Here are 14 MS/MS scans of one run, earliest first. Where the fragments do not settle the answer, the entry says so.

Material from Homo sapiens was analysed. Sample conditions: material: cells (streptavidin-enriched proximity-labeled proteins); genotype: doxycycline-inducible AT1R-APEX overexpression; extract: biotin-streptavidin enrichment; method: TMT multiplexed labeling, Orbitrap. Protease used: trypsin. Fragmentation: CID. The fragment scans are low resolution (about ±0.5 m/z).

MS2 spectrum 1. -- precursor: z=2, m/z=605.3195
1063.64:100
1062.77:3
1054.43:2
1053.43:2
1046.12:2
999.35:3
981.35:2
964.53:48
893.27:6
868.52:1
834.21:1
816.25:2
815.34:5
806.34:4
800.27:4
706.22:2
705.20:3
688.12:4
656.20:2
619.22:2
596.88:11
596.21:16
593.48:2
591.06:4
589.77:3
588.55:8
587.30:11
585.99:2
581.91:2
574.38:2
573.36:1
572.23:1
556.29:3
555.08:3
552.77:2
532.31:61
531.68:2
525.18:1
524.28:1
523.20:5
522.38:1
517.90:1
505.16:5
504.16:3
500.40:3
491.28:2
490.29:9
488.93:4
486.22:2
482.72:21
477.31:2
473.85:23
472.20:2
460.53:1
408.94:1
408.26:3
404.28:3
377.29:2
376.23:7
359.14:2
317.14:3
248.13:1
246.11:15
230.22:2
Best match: (+229.16)-FDVNTSAVQ, 0.99
Species: Homo sapiens
Fragment annotation: 246.11 -> y2; 317.14 -> y3; 404.28 -> y4; 505.16 -> y5; 619.22 -> y6; 591.06 -> b3; 705.20 -> b4; 806.34 -> b5; 893.27 -> b6; 964.53 -> b7; 1063.64 -> b8; 815.34 -> y8-H2O; 596.21 -> prec-H2O++

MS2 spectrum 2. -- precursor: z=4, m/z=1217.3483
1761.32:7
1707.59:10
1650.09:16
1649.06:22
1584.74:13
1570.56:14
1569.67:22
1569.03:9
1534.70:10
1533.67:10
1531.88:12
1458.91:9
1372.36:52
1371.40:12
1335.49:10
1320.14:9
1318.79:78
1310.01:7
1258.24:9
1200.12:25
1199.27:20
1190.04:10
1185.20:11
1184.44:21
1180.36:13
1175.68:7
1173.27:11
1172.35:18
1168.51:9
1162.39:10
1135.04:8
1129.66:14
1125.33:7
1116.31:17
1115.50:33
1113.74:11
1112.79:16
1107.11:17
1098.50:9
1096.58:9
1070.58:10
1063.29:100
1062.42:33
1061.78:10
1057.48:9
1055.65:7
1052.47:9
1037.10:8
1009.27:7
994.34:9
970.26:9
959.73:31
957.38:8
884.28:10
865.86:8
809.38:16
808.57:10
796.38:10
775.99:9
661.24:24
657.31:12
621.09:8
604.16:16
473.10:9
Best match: (+229.16)-IPNK(+229.16)PEFEDSNPSPLPPDMAPGQSYQPQSESASSSSMDK(+229.16) selected as M+2, 0.55; or (+229.16)-IPNK(+229.16)PEFEDSN(+0.98)PSPLPPDMAPGQSYQPQSESASSSSMDK(+229.16) selected as M+1, 0.20; or (+229.16)-IPN(+0.98)K(+229.16)PEFEDSNPSPLPPDMAPGQSYQPQSESASSSSMDK(+229.16) selected as M+1, 0.10; or none of these, 0.15
Either deamidation, or the instrument picked a heavier isotope.
Species: Homo sapiens
Fragment annotation, assuming the first: 796.38 -> y5; 970.26 -> y7; 1569.67 -> y13; 1115.50 -> y19++; 1371.40 -> y24++; 808.57 -> b10++; 865.86 -> b11++; 957.38 -> b13++; 1062.42 -> b15++; 1584.74 -> b25++; 1761.32 -> b28++; 1310.01 -> b20-NH3++; 1570.56 -> y13 isotope

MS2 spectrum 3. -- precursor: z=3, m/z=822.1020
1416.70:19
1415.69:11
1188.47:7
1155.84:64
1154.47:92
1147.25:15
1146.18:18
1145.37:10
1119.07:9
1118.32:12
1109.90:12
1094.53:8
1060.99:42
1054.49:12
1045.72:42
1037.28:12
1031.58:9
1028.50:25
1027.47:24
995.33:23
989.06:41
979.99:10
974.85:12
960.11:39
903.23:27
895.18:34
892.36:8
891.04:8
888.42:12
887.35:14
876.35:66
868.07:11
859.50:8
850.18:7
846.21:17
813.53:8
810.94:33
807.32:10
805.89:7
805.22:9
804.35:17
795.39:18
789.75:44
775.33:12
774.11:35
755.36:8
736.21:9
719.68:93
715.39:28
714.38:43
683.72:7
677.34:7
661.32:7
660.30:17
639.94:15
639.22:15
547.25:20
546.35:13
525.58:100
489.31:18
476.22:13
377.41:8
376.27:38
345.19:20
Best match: no confident match

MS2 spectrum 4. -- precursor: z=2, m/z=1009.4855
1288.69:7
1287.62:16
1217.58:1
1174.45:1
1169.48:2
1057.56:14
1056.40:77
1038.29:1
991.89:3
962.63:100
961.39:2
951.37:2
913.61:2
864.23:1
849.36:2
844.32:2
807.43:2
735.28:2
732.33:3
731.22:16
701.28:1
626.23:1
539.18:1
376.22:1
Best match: (+229.16)-FASAENIPDLPYDYSS, 0.90
Species: Homo sapiens
Fragment annotation: 731.22 -> y6; 844.32 -> y7; 1056.40 -> y9; 849.36 -> b6; 962.63 -> b7; 1287.62 -> b10; 732.33 -> y6 isotope; 1057.56 -> y9 isotope; 1288.69 -> b10 isotope

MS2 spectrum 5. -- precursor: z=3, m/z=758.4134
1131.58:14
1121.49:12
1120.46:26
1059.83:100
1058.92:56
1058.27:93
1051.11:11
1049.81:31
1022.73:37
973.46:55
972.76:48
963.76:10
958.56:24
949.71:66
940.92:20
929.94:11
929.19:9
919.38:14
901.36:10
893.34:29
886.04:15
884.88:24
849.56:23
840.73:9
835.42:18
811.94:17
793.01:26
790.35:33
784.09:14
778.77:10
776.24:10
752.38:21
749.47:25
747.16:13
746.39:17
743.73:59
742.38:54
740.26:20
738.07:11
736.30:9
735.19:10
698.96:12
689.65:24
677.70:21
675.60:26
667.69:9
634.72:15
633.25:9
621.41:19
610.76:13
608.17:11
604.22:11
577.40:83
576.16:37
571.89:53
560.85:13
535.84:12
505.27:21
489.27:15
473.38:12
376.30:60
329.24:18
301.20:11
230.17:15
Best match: (+229.16)-VSSTATTQDVIETLAEK(+229.16) with a sodium ion in place of a proton (+21.982 Da); the site is not settled, 0.90
Species: Homo sapiens
Fragment annotation: 376.30 -> y1; 505.27 -> y2; 576.16 -> y3; 790.35 -> y5; 577.40 -> y8++; 634.72 -> y9++; 698.96 -> y10++; 749.47 -> y11++; 835.42 -> y13++; 929.94 -> y15++; 973.46 -> y16++; 329.24 -> b1; 604.22 -> b4; 776.24 -> b6; 1120.46 -> b9; 560.85 -> b9++; 742.38 -> b12++; 793.01 -> b13++; 849.56 -> b14++; 884.88 -> b15++; 949.71 -> b16++; 784.09 -> b13-H2O++; 301.20 -> a1; 752.38 -> prec-H2O+++; 1121.49 -> b9 isotope

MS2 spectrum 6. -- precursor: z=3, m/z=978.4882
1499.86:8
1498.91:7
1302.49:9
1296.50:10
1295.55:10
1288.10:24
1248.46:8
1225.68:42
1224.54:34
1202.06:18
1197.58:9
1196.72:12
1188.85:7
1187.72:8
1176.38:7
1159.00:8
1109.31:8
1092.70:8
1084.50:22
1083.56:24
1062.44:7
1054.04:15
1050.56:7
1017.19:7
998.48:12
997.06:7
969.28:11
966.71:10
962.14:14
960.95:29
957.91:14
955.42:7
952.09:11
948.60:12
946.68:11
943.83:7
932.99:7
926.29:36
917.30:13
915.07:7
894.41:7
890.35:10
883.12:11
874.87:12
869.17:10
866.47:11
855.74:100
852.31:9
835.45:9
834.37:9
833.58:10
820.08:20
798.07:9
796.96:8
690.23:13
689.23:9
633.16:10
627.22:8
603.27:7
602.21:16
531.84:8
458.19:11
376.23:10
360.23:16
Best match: (+229.16)-TPEFEEFN(+0.98)GK(+229.16)PDSLFFNDGQR, 0.98
Species: Homo sapiens
Fragment annotation: 360.23 -> y3; 1083.56 -> y9; 1295.55 -> y11; 855.74 -> y13++; 1302.49 -> y20++; 833.58 -> b5; 1224.54 -> b8; 820.08 -> b10++; 926.29 -> b12++; 969.28 -> b13++; 1288.10 -> b18++; 458.19 -> y4-NH3; 1017.19 -> b14-H2O++

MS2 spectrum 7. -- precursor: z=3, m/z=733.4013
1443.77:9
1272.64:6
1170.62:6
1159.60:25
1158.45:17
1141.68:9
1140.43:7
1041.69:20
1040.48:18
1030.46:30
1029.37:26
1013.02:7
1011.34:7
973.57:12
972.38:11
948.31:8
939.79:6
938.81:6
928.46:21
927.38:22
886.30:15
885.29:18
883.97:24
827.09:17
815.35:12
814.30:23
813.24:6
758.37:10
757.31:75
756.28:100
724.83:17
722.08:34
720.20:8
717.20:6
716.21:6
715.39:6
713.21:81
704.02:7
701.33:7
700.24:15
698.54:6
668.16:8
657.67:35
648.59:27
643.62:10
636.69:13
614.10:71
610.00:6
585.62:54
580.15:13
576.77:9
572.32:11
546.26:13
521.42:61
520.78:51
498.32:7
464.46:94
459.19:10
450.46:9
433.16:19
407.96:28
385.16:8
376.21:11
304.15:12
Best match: (+229.16)-SAALQNLIEGSEPILEER, 0.99
Species: Homo sapiens
Fragment annotation: 304.15 -> y2; 433.16 -> y3; 546.26 -> y4; 756.28 -> y6; 885.29 -> y7; 972.38 -> y8; 1029.37 -> y9; 1158.45 -> y10; 580.15 -> y10++; 636.69 -> y11++; 459.19 -> b3; 572.32 -> b4; 700.24 -> b5; 814.30 -> b6; 927.38 -> b7; 1040.48 -> b8; 520.78 -> b8++; 585.62 -> b9++; 614.10 -> b10++; 657.67 -> b11++; 722.08 -> b12++; 827.09 -> b14++; 883.97 -> b15++; 948.31 -> b16++; 1011.34 -> y9-H2O; 1140.43 -> y10-H2O; 938.81 -> b16-H2O++; 701.33 -> b5 isotope; 815.35 -> b6 isotope

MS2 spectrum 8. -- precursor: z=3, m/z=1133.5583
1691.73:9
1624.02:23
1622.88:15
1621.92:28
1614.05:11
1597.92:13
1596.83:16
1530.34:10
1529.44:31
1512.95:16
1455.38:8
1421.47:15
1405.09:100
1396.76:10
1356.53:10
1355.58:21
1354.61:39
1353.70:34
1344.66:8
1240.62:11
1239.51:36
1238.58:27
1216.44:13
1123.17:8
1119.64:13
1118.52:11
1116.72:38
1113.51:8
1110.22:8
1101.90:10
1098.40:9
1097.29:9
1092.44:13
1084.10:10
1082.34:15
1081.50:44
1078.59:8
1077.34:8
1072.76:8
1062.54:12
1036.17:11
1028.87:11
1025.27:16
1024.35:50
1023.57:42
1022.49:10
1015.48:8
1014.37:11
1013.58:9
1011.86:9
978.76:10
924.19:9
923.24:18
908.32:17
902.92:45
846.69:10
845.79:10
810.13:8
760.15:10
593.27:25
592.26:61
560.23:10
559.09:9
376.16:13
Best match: (+229.16)-ISENSYSLDDLEIGPGQLSSSTFDSEK(+229.16), carrying a sodium ion in place of a proton (+21.982 Da) at an undetermined site, 0.40; or none of these, 0.60
Fragment annotation: 376.16 -> y1; 592.26 -> y3; 902.92 -> y15++; 1023.57 -> y17++; 1353.70 -> b10; 1024.35 -> b17++; 1354.61 -> y23-H2O++; 845.79 -> y14++ or b13-H2O++; 1081.50 -> y18++ or b18++; 1238.58 -> y9 or b9; 593.27 -> y3 isotope

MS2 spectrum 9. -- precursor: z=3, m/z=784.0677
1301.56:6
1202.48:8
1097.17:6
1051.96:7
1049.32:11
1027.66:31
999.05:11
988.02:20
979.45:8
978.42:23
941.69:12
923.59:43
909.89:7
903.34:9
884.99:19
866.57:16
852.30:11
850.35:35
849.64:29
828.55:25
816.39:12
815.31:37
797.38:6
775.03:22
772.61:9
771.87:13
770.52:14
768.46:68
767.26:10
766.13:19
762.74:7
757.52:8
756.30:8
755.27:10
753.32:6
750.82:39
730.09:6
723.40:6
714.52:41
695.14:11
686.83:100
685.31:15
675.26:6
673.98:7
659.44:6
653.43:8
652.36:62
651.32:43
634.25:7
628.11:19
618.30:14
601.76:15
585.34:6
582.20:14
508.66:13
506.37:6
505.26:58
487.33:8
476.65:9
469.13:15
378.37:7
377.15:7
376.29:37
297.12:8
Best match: (+229.16)-TQN(+0.98)DVDIADVAYYFEK(+229.16), 0.70; or (+229.16)-TQ(+0.98)NDVDIADVAYYFEK(+229.16), 0.25
The doubt is over which residue is modified.
Species: Homo sapiens
Fragment annotation, assuming the first: 376.29 -> y1; 505.26 -> y2; 652.36 -> y3; 815.31 -> y4; 978.42 -> y5; 903.34 -> b6; 508.66 -> b7++; 1202.48 -> b9; 601.76 -> b9++; 1301.56 -> b10; 651.32 -> b10++; 686.83 -> b11++; 768.46 -> b12++; 850.35 -> b13++; 923.59 -> b14++; 988.02 -> b15++; 487.33 -> y2-H2O; 634.25 -> y3-H2O; 797.38 -> y4-H2O; 377.15 -> y1 isotope; 506.37 -> y2 isotope; 653.43 -> y3 isotope; 816.39 -> y4 isotope; 979.45 -> y5 isotope

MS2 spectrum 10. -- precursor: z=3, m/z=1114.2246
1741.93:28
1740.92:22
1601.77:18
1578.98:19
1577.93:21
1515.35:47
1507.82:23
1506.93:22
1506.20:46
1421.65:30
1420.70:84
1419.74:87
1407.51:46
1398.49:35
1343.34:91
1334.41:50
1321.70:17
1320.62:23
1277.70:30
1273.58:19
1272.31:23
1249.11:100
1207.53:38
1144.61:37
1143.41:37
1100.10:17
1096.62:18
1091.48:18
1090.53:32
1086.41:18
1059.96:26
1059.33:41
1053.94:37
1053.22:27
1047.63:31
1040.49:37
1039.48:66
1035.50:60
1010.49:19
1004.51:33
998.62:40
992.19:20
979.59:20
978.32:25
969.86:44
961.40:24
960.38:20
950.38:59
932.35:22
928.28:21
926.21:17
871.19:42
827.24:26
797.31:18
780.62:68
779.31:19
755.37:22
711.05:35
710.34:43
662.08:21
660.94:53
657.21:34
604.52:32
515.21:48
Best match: (+229.16)-VGEPGQAGNPALVSAYGTGLEGGTTGIQSEFF, 0.90
Species: Homo sapiens
Fragment annotation: 657.21 -> y5; 827.24 -> y7; 928.28 -> y8; 1086.41 -> y10; 1143.41 -> y11; 515.21 -> b3; 797.31 -> b6; 1039.48 -> b9; 1207.53 -> b11; 1320.62 -> b12; 1419.74 -> b13; 1740.92 -> b16; 871.19 -> b16++; 950.38 -> b18++; 978.32 -> b19++; 1035.50 -> b20++; 779.31 -> b6-H2O; 1090.53 -> b21-H2O++; 1040.49 -> b9 isotope; 1321.70 -> b12 isotope; 1420.70 -> b13 isotope; 1741.93 -> b16 isotope

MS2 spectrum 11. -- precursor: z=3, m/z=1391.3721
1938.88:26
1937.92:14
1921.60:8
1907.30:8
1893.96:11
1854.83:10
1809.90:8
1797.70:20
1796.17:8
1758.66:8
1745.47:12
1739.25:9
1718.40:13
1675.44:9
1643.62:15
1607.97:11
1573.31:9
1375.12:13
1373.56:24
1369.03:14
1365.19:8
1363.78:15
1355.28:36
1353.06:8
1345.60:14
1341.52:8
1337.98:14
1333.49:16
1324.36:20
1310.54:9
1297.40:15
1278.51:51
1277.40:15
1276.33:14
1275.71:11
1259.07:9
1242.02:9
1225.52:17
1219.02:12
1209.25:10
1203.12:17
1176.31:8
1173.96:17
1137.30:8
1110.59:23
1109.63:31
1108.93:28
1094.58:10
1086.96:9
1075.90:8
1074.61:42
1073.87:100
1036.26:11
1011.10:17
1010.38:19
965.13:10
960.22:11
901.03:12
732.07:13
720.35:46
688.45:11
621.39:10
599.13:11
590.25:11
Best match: (+229.16)-NYNVPYEPDSVVM(+15.99)AEAPPGVETDLIDVGFTDDVK(+229.16) selected as M+2, 0.80; or none of these, 0.20
Fragment annotation: 590.25 -> y3; 1010.38 -> y7; 1337.98 -> y10; 1796.17 -> y14; 1073.87 -> y18++; 1173.96 -> y20++; 1209.25 -> y21++; 621.39 -> b3; 720.35 -> b4; 688.45 -> y4-NH3; 1109.63 -> y8 or b7

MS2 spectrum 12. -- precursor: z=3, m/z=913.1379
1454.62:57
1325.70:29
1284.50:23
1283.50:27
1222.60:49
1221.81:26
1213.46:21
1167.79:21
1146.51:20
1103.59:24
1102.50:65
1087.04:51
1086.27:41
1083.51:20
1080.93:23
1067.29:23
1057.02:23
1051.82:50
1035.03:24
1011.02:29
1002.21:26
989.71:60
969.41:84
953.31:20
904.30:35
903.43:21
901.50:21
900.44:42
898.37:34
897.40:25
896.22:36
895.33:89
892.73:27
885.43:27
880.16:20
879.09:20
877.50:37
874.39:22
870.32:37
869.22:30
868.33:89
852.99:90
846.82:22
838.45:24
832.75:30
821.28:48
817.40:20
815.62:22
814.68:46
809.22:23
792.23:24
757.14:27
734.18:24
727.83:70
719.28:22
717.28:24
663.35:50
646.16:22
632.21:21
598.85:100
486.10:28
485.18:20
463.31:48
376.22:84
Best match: (+229.16)-NPNAMLVNLEEPLASTYQDILY, 0.90
Species: Homo sapiens
Fragment annotation: 1002.21 -> y8; 1283.50 -> y11; 757.14 -> b5; 870.32 -> b6; 969.41 -> b7; 1083.51 -> b8; 1325.70 -> b10; 1454.62 -> b11; 727.83 -> b11++; 832.75 -> b13++; 868.33 -> b14++; 1222.60 -> b20++; 1035.03 -> b17-H2O++; 1284.50 -> y11 isotope

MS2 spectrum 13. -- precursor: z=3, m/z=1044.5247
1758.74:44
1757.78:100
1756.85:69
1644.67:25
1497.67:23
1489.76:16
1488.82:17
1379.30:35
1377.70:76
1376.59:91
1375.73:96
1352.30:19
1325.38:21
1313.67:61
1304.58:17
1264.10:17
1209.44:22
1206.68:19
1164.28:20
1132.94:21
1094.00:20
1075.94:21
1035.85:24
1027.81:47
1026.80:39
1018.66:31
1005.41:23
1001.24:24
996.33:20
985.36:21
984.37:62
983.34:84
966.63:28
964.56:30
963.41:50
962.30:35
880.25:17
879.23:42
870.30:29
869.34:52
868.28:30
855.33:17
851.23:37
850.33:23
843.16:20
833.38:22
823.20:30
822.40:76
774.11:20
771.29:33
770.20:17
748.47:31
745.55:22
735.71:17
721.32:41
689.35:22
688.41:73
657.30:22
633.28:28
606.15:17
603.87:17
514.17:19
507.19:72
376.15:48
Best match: (+229.16)-VFQTYDPEDN(+0.98)GFIPDSLLEDVMK(+229.16), 0.65; or (+229.16)-VFQ(+0.98)TYDPEDNGFIPDSLLEDVMK(+229.16), 0.10; or none of these, 0.25
The doubt is over which residue is modified.
Fragment annotation, assuming the first: 376.15 -> y1; 507.19 -> y2; 606.15 -> y3; 721.32 -> y4; 850.33 -> y5; 963.41 -> y6; 1375.73 -> y10; 688.41 -> y10++; 1488.82 -> y11; 962.30 -> y15++; 1026.80 -> y16++; 868.28 -> b5; 983.34 -> b6; 1209.44 -> b8; 822.40 -> b12++; 1756.85 -> b13; 879.23 -> b13++; 833.38 -> y5-NH3; 1075.94 -> b17-H2O++; 964.56 -> y6 isotope; 984.37 -> b6 isotope; 1376.59 -> y10 isotope; 1489.76 -> y11 isotope

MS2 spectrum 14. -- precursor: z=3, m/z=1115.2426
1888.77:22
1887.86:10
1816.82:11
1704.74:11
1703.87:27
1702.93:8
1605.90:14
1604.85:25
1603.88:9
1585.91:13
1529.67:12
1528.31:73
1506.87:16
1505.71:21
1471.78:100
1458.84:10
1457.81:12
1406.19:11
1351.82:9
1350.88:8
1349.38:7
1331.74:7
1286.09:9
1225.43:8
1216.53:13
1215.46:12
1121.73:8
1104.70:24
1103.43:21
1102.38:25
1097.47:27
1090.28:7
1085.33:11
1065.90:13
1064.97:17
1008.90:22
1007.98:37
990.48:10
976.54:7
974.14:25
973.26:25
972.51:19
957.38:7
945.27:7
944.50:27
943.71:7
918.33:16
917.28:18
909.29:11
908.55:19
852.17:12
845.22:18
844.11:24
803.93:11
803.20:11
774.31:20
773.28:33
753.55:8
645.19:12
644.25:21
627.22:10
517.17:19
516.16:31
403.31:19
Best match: (+229.16)-SQ(+0.98)DDEIGDGTTGVVVLAGALLEEAEQLLDR, 0.70; or none of these, 0.30
Fragment annotation: 516.16 -> y4; 644.25 -> y5; 773.28 -> y6; 1102.38 -> y9; 1215.46 -> y10; 1090.28 -> b8; 1349.38 -> b11; 1703.87 -> b15; 852.17 -> b15++; 1816.82 -> b16; 909.29 -> b16++; 1887.86 -> b17; 944.50 -> b17++; 1064.97 -> b20++; 1121.73 -> b21++; 1286.09 -> b24++; 1350.88 -> b25++; 627.22 -> y5-NH3; 1085.33 -> y9-NH3; 957.38 -> b7-H2O; 403.31 -> y3 or b5++; 973.26 -> y8 or b18++; 774.31 -> y6 isotope; 1103.43 -> y9 isotope; 1704.74 -> b15 isotope